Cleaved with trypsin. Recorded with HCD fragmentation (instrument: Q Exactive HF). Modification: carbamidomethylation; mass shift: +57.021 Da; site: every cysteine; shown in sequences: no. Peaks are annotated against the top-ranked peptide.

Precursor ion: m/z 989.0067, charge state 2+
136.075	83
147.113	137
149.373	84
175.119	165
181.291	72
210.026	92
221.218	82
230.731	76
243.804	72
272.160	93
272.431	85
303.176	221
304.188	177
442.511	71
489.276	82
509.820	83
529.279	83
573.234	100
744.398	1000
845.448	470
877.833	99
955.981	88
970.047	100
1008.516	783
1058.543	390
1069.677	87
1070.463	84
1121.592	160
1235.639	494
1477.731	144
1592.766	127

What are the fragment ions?
175.119 y1 +R
489.276 y4 +SNI
744.398 y7 +PSA
845.448 y8 +T
1008.516 y9 +Y
1121.592 y10 +I
1235.639 y11 +N
1477.731 y13 +NQ
1592.766 y14 +D
272.160 b3 +VAT
136.075 imm(Y)

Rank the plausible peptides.
VATLDNQNIYTPSASNIR
Posterior probability: 99%